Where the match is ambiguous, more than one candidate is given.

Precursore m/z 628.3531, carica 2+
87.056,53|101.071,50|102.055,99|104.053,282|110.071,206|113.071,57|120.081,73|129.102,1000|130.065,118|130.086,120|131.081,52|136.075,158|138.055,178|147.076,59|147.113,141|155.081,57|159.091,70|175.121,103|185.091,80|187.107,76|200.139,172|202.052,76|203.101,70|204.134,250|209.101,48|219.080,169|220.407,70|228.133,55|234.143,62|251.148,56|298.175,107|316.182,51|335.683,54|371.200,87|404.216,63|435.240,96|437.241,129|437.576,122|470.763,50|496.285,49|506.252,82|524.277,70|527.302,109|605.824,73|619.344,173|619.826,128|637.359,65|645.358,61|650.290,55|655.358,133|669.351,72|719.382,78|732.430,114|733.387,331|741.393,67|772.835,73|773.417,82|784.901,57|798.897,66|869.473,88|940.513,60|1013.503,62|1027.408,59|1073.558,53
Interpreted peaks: y1 +K 147.113, y2 +S 234.143, y5 +ASN 506.252, y6 +I 619.344, y7 +I 732.430, y8 +H 869.473, y8²⁺ 435.240, y9 +A 940.513, y9²⁺ 470.763, y10²⁺ +L 527.302, b2 +TT 203.101, b3 +L 316.182, b5 +AH 524.277, b6 +I 637.359, y1-H2O 129.102, y1-NH3 130.086, b2-H2O 185.091, b3-H2O 298.175, a5 496.285, p-NH3²⁺ 619.826, Imm-N 87.056, Imm-H 110.071
Interpretation: TTLAHIIASNSK (0.99)
Modifications: none
Calculated mass: 1254.6932 Da
Intensity explained: 42%
Source protein: ATPase WRNIP1 (WRNIP1, Q96S55)
Order not shown by the fragments: A8-N10
Another precursor seems to contribute: RSVNVNAASGGVQNSGIVR/3 at m/z 629.01, with y6 645.358, b7 741.393, y7 773.417, b11 1013.503, y11 1073.558

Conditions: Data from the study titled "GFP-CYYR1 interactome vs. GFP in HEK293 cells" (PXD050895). Source organism: Homo sapiens. Sample conditions: strain: HEK293; material: cell lysate; extract: GFP-Trap affinity pull-down. The proteins underwent trypsin digestion. Fragment spectra were generated by HCD and measured on Q Exactive HF-X.